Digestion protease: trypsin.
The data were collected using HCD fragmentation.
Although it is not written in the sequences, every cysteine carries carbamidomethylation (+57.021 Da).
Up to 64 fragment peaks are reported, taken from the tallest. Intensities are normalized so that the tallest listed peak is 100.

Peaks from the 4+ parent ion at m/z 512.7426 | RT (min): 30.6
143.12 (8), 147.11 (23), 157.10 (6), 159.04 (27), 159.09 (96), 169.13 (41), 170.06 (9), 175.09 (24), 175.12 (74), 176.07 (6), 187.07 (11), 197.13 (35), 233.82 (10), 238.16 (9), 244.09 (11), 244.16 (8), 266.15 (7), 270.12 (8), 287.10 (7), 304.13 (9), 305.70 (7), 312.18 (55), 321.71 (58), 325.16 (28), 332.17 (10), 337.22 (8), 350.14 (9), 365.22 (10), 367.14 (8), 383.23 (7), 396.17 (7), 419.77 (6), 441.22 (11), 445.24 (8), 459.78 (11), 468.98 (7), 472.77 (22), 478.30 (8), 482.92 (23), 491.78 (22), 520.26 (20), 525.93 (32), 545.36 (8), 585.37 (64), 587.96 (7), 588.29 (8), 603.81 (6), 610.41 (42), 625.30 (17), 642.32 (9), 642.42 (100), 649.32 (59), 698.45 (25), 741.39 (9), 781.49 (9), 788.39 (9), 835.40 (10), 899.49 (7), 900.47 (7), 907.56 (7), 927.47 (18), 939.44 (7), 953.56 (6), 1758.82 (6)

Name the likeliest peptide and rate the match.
{"[Carbamyl]-DQWEDRIQVWHAEHR": "99%"}

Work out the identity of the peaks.
175.12: y1 | 312.18: y2 | 441.22: y3 | 649.32: y5 | 325.16: y5^2 | 835.40: y6 | 482.92: y11^3 | 788.39: y12^2 | 525.93: y12^3 | 587.96: y13^3 | 159.04: b1 | 287.10: b2 | 159.09: imm(W) | 588.29: y13^3 M+1